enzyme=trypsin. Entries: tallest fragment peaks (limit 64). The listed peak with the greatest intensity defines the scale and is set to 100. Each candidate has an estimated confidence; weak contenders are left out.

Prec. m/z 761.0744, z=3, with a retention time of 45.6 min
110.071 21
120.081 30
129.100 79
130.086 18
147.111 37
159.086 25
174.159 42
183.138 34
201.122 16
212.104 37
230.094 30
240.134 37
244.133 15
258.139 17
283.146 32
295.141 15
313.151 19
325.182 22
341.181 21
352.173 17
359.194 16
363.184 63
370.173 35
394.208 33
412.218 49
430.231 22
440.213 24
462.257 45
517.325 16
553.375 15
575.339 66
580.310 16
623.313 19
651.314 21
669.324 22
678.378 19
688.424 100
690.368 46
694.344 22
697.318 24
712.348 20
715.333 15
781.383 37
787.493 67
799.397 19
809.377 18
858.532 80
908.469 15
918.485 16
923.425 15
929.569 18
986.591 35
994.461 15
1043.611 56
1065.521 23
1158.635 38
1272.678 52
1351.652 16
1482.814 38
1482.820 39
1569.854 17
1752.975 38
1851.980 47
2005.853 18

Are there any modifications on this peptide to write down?
The answer is no.

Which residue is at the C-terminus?
Residue: lysine (K).

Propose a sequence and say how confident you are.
{"GTVTAPNASPINDGGAAVILVSEK": "confident, 99%"}

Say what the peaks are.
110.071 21 unassigned
120.081 30 unassigned
129.100 79 unassigned
130.086 18 y(1)-NH3
147.111 37 y(1)
159.086 25 unassigned
174.159 42 unassigned
183.138 34 unassigned
201.122 16 TV internal
212.104 37 PN internal
230.094 30 unassigned
240.134 37 b(3)-H2O
244.133 15 unassigned
258.139 17 unassigned
283.146 32 unassigned
295.141 15 unassigned
313.151 19 unassigned
325.182 22 unassigned
341.181 21 b(4)-H2O
352.173 17 unassigned
359.194 16 b(4)
363.184 63 y(3)
370.173 35 PNAS internal
394.208 33 unassigned
412.218 49 b(5)-H2O
430.231 22 b(5)
440.213 24 PIND internal
462.257 45 y(4)
517.325 16 unassigned
553.375 15 unassigned
575.339 66 y(5)
580.310 16 PNASPI internal
623.313 19 b(7)-H2O
651.314 21 unassigned
669.324 22 unassigned
678.378 19 unassigned
688.424 100 y(6)
690.368 46 unassigned
694.344 22 b(8)-H2O
697.318 24 unassigned
712.348 20 unassigned
715.333 15 unassigned
781.383 37 b(9)-H2O
787.493 67 y(7)
799.397 19 b(9)
809.377 18 unassigned
858.532 80 y(8)
908.469 15 unassigned
918.485 16 unassigned
923.425 15 unassigned
929.569 18 y(9)
986.591 35 y(10)
994.461 15 unassigned
1043.611 56 y(11)
1065.521 23 unassigned
1158.635 38 y(12)
1272.678 52 y(13)
1351.652 16 unassigned
1482.814 38 y(15)
1482.820 39 unassigned
1569.854 17 y(16)
1752.975 38 unassigned
1851.980 47 y(19)
2005.853 18 unassigned

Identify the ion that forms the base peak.
What appears at m/z 688.424 is y(6), namely the last 6 residues (ILVSEK), charge 1+.

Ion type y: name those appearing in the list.
y1, y3, y4, y5, y6, y7, y8, y9, y10, y11, y12, y13, y15, y16 and y19.

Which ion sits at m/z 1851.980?
What appears at m/z 1851.980 is y(19), namely the last 19 residues (PNASPINDGGAAVILVSEK), charge 1+.

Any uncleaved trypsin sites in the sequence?
Zero.